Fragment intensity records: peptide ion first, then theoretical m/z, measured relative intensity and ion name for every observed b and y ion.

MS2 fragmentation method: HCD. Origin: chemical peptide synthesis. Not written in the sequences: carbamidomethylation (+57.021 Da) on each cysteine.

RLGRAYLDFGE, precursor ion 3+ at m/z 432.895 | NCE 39
148.060 ... 330 y1, 205.082 ... 110 y2, 242.161 ... 70 b4^2+, 277.680 ... 40 b5^2+, 327.214 ... 10 b3, 359.211 ... 110 b6^2+, 415.753 ... 100 b7^2+, 473.267 ... 1000 b8^2+, 546.801 ... 30 b9^2+, 717.415 ... 30 b6
830.500 ... 10 b7

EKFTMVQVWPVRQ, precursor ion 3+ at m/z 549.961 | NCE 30
147.076 ... 400 y1, 250.153 ... 110 y4^2+, 258.145 ... 20 b2, 343.193 ... 80 y5^2+, 402.246 ... 50 y3, 432.718 ... 30 b7^2+, 499.299 ... 1000 y4, 637.301 ... 50 b5, 685.378 ... 440 y5, 736.370 ... 50 b6
751.403 ... 50 b12^2+, 784.446 ... 190 y6, 864.428 ... 90 b7, 912.505 ... 20 y7, 963.497 ... 110 b8

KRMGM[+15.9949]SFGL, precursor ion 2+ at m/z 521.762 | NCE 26
132.102 ... 210 y1, 189.123 ... 540 y2, 285.203 ... 120 b2, 336.192 ... 150 y3, 354.170 ... 70 b6^2+, 416.244 ... 30 b3, 423.224 ... 40 y4, 427.704 ... 1000 b7^2+, 456.215 ... 610 b8^2+, 473.265 ... 40 b4
620.301 ... 230 b5, 707.333 ... 180 b6, 758.321 ... 70 y7, 854.401 ... 370 b7, 911.423 ... 180 b8, 914.422 ... 110 y8

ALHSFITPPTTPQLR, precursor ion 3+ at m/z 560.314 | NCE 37
175.119 ... 110 y1, 185.128 ... 10 b2, 257.161 ... 110 y4^2+, 288.203 ... 50 y2, 307.685 ... 20 y5^2+, 322.187 ... 280 b3, 385.713 ... 20 b7^2+, 406.735 ... 240 y7^2+, 409.219 ... 220 b4, 416.262 ... 40 y3
434.240 ... 20 b8^2+, 455.261 ... 480 y8^2+, 513.314 ... 540 y4, 556.288 ... 240 b5, 614.362 ... 230 y5, 669.372 ... 170 b6, 679.377 ... 40 y12^2+, 715.410 ... 360 y6, 770.420 ... 110 b7, 812.462 ... 1000 y7
909.515 ... 230 y8

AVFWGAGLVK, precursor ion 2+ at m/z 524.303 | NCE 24
147.113 ... 40 y1, 171.113 ... 370 b2, 246.181 ... 30 y2, 318.181 ... 190 b3, 365.716 ... 20 y7^2+, 416.287 ... 30 y4, 439.250 ... 980 y8^2+, 487.324 ... 40 y5, 488.784 ... 30 y9^2+, 504.261 ... 50 b4
544.345 ... 650 y6, 561.282 ... 10 b5, 632.319 ... 10 b6, 730.425 ... 620 y7, 802.425 ... 20 b8, 877.493 ... 1000 y8, 901.493 ... 20 b9

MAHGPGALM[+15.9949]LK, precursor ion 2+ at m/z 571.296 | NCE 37
147.113 ... 758 y1, 203.085 ... 76 b2, 260.197 ... 318 y2, 340.144 ... 1000 b3, 368.184 ... 45 b8^2+, 397.165 ... 288 b4, 407.232 ... 242 y3, 470.258 ... 773 y9^2+, 505.776 ... 45 y10^2+, 520.316 ... 106 y4
551.240 ... 61 b6, 591.353 ... 76 y5, 622.277 ... 288 b7, 648.375 ... 151 y6, 735.361 ... 318 b8, 745.428 ... 636 y7, 802.449 ... 955 y8, 882.396 ... 91 b9, 939.508 ... 76 y9

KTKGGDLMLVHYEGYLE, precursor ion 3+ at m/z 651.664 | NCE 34
148.060 ... 1000 y1, 230.150 ... 80 b2, 261.145 ... 320 y2, 350.703 ... 20 b7^2+, 358.245 ... 30 b3, 416.223 ... 10 b8^2+, 472.765 ... 20 b9^2+, 587.315 ... 70 b6, 590.829 ... 230 b11^2+, 672.361 ... 130 b12^2+
700.399 ... 60 b7, 736.882 ... 150 b13^2+, 765.393 ... 450 b14^2+, 831.439 ... 60 b8, 846.924 ... 270 b15^2+, 862.422 ... 30 y15^2+, 903.466 ... 70 b16^2+, 944.523 ... 60 b9, 1043.592 ... 180 b10, 1180.651 ... 50 b11

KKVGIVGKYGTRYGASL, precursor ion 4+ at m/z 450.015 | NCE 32
129.102 ... 340 b2^2+, 257.197 ... 50 b2, 263.689 ... 20 b5^2+, 313.223 ... 20 b6^2+, 333.682 ... 40 y6^2+, 356.266 ... 40 b3, 413.287 ... 30 b4, 503.296 ... 1000 b14^3+, 515.824 ... 20 b10^2+, 526.371 ... 130 b5
566.348 ... 90 b11^2+, 586.807 ... 160 y11^2+, 625.440 ... 30 b6, 636.341 ... 80 y12^2+, 666.357 ... 120 y6, 682.461 ... 20 b7, 767.405 ... 20 y7, 824.426 ... 100 y8, 987.489 ... 90 y9

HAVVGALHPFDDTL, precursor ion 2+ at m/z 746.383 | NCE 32
209.103 ... 1000 b2, 308.172 ... 300 b3, 393.224 ... 100 b8^2+, 407.240 ... 120 b4, 464.262 ... 80 b5, 535.299 ... 130 b6, 572.799 ... 60 b11^2+, 630.312 ... 130 b12^2+, 648.383 ... 280 b7, 707.325 ... 440 y6
785.442 ... 220 b8, 844.384 ... 100 y7, 1085.526 ... 140 y10, 1144.590 ... 140 b11, 1184.595 ... 170 y11, 1283.663 ... 180 y12, 1354.700 ... 130 y13

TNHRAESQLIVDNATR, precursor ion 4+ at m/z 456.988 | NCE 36
175.119 ... 280 y1, 216.098 ... 120 b2, 276.167 ... 150 y2, 347.204 ... 200 y3, 353.157 ... 20 b3, 355.172 ... 240 b6^2+, 398.688 ... 300 b7^2+, 461.247 ... 710 y4, 462.718 ... 1000 b8^2+, 509.258 ... 40 b4
519.260 ... 290 b9^2+, 575.802 ... 10 b10^2+, 576.274 ... 750 y5, 580.295 ... 50 b5, 675.342 ... 660 y6, 709.338 ... 180 b6, 788.426 ... 40 y7, 796.370 ... 150 b7, 924.428 ... 530 b8, 1037.512 ... 130 b9

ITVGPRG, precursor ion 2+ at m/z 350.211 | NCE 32
215.139 ... 140 b2, 329.193 ... 100 y3, 386.215 ... 650 y4, 485.283 ... 1000 y5, 586.331 ... 890 y6

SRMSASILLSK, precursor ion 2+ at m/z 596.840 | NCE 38
147.113 ... 300 y1, 234.145 ... 570 y2, 244.140 ... 40 b2, 310.645 ... 20 b6^2+, 347.229 ... 140 y3, 367.187 ... 20 b7^2+, 460.313 ... 50 y4, 462.213 ... 20 b4, 533.250 ... 50 b5, 620.282 ... 520 b6
733.366 ... 1000 b7, 846.450 ... 770 b8, 949.539 ... 10 y9, 959.534 ... 130 b9, 1046.566 ... 40 b10

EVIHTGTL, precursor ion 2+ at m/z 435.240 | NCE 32
132.102 ... 1000 y1, 229.118 ... 60 b2, 233.150 ... 200 y2, 479.261 ... 80 b4, 528.278 ... 170 y5, 580.309 ... 30 b5, 637.330 ... 70 b6, 641.362 ... 170 y6, 738.378 ... 40 b7